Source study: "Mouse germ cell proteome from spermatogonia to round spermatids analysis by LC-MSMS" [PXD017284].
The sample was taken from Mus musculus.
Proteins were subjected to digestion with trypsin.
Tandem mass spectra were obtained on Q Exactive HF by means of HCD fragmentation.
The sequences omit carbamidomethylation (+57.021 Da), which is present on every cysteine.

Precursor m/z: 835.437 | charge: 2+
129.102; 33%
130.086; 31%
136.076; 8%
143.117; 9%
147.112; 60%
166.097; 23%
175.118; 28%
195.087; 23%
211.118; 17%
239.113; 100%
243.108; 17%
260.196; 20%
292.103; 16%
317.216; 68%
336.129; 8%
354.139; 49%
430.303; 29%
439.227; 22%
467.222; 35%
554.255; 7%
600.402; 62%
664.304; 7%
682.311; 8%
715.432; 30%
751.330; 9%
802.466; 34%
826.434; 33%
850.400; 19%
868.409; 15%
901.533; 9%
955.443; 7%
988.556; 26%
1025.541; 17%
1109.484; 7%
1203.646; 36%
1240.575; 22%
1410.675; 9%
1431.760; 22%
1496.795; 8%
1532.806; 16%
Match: HTDISQSVSN(deam)GLIGIK, 0.99
Mods: deamidation on N10; Molecular formula: C71H120N20O26; From protein: Anaphase-promoting complex subunit 4 (Anapc4, Q91W96); Protein positions: 604-619; Neutral mass: 1668.859 Da; Residues whose order the peaks leave open: G11-L12
Peak assignments:
129.102,y1-18
130.086,y1-17
147.112,y1
211.118,a2
239.113,b2
260.196,y2
317.216,y3
336.129,b3-18
354.139,b3
430.303,y4
439.227,a4
467.222,b4
554.255,b5
600.402,y6
664.304,b6-18
682.311,b6
715.432,y7
751.330,b7-18
802.466,y8
826.434,precursor-18^2
850.400,b8-18
868.409,b8
901.533,y9
955.443,b9
988.556,y10
1109.484,b11-18
1203.646,y12
1240.575,b12
1410.675,b14
1431.760,y14
1532.806,y15